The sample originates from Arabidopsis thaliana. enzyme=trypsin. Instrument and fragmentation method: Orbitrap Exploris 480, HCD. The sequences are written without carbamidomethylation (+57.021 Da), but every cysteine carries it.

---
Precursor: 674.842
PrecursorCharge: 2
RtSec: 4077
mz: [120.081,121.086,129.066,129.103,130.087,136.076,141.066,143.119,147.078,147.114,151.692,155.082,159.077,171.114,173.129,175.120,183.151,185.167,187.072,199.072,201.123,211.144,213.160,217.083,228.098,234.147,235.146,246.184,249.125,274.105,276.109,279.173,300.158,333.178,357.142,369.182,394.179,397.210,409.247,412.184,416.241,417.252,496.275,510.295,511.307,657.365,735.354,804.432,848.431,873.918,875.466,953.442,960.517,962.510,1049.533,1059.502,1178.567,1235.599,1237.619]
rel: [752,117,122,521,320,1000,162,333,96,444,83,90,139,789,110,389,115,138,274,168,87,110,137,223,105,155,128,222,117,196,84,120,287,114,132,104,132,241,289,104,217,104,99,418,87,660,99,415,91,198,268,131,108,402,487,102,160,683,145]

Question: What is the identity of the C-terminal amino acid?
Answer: Lysine, i.e. K.

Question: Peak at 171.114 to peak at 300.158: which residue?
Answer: Between the peaks lies a gap of 129.044, matching glutamate (E), for which the residue mass is 129.043.

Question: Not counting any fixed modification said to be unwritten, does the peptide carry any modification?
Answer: None.

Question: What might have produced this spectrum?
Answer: IGESSAFFTYVK (firm, 99%)

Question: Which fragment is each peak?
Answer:
mz,ion
147.11,y1
246.18,y2
409.25,y3
510.30,y4
657.37,y5
804.43,y6
875.47,y7
962.51,y8
1049.53,y9
1178.57,y10
1235.60,y11
171.11,b2
300.16,b3
129.10,y1-H2O
130.09,y1-NH3
369.18,b4-H2O
143.12,a2
141.07,internal SA-H2O
159.08,internal SA
187.07,internal GE
199.07,internal ES-H2O
217.08,internal ES
249.13,internal FT
274.11,internal GES
120.08,imm F
136.08,imm Y
121.09,imm F+i

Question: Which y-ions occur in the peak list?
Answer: y1, y2, y3, y4, y5, y6, y7, y8, y9, y10 and y11.

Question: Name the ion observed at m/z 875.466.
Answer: The signal at m/z 875.466 is annotated y7: the last 7 residues (AFFTYVK), charge 1+.

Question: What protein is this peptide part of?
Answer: Two-component response regulator-like APRR1 (APRR1, Q9LKL2), residues 264 to 275 (shared; other genes: 1).

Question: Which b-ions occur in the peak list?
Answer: b2 and b3.